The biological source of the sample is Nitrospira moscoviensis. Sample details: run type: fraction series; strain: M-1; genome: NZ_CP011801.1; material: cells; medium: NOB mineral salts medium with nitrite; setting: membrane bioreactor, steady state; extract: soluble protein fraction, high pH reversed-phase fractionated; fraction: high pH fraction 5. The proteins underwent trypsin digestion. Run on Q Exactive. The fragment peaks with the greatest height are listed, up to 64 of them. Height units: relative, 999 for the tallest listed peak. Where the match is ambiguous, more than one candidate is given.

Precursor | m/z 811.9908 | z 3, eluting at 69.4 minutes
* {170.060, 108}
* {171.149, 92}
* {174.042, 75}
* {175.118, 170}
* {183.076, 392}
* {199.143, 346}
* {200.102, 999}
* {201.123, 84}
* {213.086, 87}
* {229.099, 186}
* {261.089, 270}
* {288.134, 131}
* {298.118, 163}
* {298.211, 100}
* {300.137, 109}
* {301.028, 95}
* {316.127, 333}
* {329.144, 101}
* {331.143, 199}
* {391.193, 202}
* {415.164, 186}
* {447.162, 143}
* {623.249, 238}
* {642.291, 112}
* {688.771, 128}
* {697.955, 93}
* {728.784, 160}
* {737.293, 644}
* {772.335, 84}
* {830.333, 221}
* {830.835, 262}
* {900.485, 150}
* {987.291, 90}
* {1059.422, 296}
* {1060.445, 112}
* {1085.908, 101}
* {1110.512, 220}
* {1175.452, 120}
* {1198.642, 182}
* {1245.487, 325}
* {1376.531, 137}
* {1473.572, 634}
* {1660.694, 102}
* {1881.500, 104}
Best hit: AQMEWEWPMADC(cam)QENHSER (near certain, 99%)
Modified residues: carbamidomethylation on C12 | Elemental formula: C101H144N30O35S3 | Theoretical neutral mass: 2432.9572 Da | Precursor error: -2.7 ppm | Share of listed intensity explained: 72% | Backbone bonds with an ion: 10 of 18 | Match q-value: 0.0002 | Species: Nitrospira moscoviensis | Observed mass: 2432.951 Da | Residues the ladder does not order: A1-Q2, E4-E6, A10-D11, C12-E14, N15-H16, S17-E18
Peak labels:
y1 175.118
b2-17 183.076
b2 200.102
int. PM 229.099
int. ME 261.089
int. EW-28 288.134
int. EW-18 298.118
int. PMA 300.137
int. EW 316.127
b3 331.143
y3 391.193
int. PMAD 415.164
y10^2 623.249
y5 642.291
y11^2 688.771
y12-17^2 728.784
y12^2 737.293
y13^2 830.333
y13^2+i 830.835
y8 1059.422
y10 1245.487
y11 1376.531
y12 1473.572